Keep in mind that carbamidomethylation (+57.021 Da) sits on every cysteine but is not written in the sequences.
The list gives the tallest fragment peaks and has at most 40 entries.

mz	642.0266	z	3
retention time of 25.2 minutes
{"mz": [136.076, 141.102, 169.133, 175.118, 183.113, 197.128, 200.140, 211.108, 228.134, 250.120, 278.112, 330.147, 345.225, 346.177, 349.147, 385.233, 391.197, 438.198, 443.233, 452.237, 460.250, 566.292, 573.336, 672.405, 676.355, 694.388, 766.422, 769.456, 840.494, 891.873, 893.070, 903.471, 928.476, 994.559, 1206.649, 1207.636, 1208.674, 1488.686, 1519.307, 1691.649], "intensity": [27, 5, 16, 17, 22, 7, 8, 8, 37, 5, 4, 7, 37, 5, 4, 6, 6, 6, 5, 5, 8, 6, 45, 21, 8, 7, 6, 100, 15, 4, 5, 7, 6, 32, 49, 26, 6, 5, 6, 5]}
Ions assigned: y1 +R at 175.12; y3 +AV at 345.23; y4 +D at 460.25; y5 +I at 573.34; y6 +V at 672.41; y7 +P at 769.46; y7++ at 385.23; y8 +A at 840.49; y10 +GP at 994.56; y12 +PD at 1206.65; b2 +LN at 228.13; b3 +Y at 391.20; b2-NH3 at 211.11; a2 at 200.14; int(PV-CO) at 169.13; int(PV) at 197.13; int(NY-CO) at 250.12; int(NY) at 278.11; int(PDGPA) at 438.20; imm. Y at 136.08
Plausible peptides: {"LNYAKKPDGPAPVIDAVR": "near certain"}
Mods: none; Elemental formula: C87H142N24O25; Calculated mass: 1923.0578 Da; Precursor error: +0.1 ppm; Bonds covered: 11 of 17; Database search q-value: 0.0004; Observed mass: 1923.058 Da; Order not fixed by the main ion series: L1-N2, A4-K6, P7-D8, G9-P10, A16-V17

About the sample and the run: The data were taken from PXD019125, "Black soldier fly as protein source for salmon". Source species: Salmo salar. Conditions of this sample: material: skin mucus; time: 7 weeks of feeding. Digestion: trypsin. Instrument used: Q Exactive. Fragmentation used: HCD.